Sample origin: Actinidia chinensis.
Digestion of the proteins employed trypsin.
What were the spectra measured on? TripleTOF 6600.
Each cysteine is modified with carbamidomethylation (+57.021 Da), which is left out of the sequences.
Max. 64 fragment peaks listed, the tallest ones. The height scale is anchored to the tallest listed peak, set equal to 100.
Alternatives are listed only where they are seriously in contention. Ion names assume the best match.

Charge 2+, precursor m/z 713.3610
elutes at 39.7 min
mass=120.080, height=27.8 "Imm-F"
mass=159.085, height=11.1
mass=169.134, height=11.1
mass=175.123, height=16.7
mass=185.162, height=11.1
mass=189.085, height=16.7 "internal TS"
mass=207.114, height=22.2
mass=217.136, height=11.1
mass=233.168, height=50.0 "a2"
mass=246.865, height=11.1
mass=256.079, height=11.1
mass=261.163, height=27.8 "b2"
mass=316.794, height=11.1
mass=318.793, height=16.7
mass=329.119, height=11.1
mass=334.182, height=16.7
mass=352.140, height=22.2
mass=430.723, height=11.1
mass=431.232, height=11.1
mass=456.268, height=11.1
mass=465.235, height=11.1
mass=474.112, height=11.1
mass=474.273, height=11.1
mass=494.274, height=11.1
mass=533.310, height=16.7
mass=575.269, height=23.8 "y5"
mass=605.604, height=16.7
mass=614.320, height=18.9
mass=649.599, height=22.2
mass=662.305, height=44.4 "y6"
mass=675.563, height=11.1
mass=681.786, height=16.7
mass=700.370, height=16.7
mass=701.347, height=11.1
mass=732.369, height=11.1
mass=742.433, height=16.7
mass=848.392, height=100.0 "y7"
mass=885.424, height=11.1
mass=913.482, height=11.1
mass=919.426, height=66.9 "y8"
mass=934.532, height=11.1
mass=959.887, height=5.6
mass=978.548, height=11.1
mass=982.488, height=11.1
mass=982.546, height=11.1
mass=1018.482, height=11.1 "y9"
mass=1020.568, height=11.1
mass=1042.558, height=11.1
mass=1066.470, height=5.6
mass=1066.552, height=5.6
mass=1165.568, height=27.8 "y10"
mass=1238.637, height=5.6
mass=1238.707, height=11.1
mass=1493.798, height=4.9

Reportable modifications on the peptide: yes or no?
None to report.

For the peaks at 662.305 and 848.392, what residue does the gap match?
A gap of 186.087 fits tryptophan (W), residue mass 186.079.

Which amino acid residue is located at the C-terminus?
R = arginine.

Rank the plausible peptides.
IFFVAWSPDTSR
Confidence: 99%
Other possibilities: none close

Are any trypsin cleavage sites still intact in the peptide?
There are none.

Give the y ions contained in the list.
y5, y6, y7, y8, y9 and y10.

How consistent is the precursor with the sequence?
By calculation the m/z is 713.3617, which means an error of -1.0 ppm.